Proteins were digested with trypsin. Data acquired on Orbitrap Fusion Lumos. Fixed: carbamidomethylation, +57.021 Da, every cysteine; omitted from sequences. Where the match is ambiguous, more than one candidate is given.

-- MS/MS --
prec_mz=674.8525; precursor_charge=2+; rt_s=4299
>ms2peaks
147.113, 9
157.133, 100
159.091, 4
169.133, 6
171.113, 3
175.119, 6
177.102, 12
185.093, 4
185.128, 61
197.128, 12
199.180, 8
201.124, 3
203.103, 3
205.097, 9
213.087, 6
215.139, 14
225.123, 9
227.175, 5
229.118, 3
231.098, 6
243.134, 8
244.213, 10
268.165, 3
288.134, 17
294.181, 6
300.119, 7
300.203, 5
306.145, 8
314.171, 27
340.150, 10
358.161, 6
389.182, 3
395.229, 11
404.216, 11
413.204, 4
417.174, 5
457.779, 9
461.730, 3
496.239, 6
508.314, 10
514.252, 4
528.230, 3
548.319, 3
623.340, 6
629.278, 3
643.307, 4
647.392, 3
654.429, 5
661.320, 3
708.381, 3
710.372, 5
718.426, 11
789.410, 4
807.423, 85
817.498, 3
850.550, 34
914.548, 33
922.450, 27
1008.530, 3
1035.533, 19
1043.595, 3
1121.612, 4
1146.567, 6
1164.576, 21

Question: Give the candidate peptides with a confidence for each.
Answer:
- AIELDPSDLTFK (confidence 99%)

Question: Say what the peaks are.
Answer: y1 = 147.113 | y2 = 294.181 | y3 = 395.229 | y4 = 508.314 | y5 = 623.340 | y6 = 710.372 | y7 = 807.423 | y7^2+ = 404.216 | y8 = 922.450 | y8^2+ = 461.730 | y9 = 1035.533 | y10 = 1164.576 | b2 = 185.128 | b3 = 314.171 | y7-18 = 789.410 | y10-18 = 1146.567 | a2 = 157.133 | int(PS) = 185.093 | int(LT-18) = 197.128 | int(LD-28) = 201.124 | int(DP) = 213.087 | int(LT) = 215.139 | int(IE-18) = 225.123 | int(LD) = 229.118 | int(IE) = 243.134 | int(DPS) = 300.119 | int(ELD-18) = 340.150 | int(ELD) = 358.161 | int(LDPS) = 413.204 | int(PSDLT) = 514.252 | int(PSDLTF) = 661.320
Likely co-fragmented peptide: GFTEPVAVM[Oxidation]LLR, charge 2, m/z 674.87; its peaks: y1 = 175.119 | b2 = 205.097 | b3 = 306.145 | y4 = 548.319 | y5 = 647.392 | y6 = 718.426 | y7 = 817.498 | y8 = 914.548 | y9 = 1043.595